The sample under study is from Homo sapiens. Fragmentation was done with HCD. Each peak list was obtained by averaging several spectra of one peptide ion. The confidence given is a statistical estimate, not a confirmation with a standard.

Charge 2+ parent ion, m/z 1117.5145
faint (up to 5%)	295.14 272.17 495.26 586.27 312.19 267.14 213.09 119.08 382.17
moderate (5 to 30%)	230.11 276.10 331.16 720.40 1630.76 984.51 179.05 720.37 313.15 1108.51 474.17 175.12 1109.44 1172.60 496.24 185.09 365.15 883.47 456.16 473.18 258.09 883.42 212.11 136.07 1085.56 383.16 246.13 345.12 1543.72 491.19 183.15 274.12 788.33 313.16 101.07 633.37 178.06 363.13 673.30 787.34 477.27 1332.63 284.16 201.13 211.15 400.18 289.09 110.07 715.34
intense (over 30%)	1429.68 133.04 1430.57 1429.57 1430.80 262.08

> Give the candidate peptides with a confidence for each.
QTTC(cam)ISNPC(cam)STTYSRPLTF [99%]

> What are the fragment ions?
101.07 a1, 133.04 imm C(cam), 136.07 imm Y, 183.15 PL-CO internal, 201.13 IS internal, 211.15 PL internal, 212.11 b2-H2O, 213.09 b2-NH3, 230.11 b2, 246.13 C(cam)I-CO internal, 258.09 PC(cam) internal, 262.08 TC(cam) internal, 267.14 y2, 274.12 C(cam)I internal, 312.19 PLT internal, 313.15 b3-H2O, 331.16 b3, 345.12 PC(cam)S internal, 363.13 TTC(cam) internal, 473.18 b4-H2O, 474.17 b4-NH3, 477.27 y4, 491.19 b4, 586.27 b5-H2O, 633.37 y5, 673.30 b6-H2O, 715.34 y12++, 720.40 y6, 787.34 b7-H2O, 788.33 b7-NH3, 883.47 y7, 984.51 y8, 1085.56 y9, 1108.51 precursor-H2O++, 1172.60 y10, 1332.63 y11, 1429.68 y12, 1543.72 y13, 1630.76 y14

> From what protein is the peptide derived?
Keratin-associated protein 11-1 (KRTAP11-1, Q8IUC1), residues 88 to 106.

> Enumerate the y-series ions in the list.
y2, y4, y5, y6, y7, y8, y9, y10, y11, y12, y13 and y14.

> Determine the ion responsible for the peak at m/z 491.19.
The peak at m/z 491.19 is the ion b4, which here means the first 4 residues (QTTC), charge 1+.

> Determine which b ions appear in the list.
b2, b3 and b4.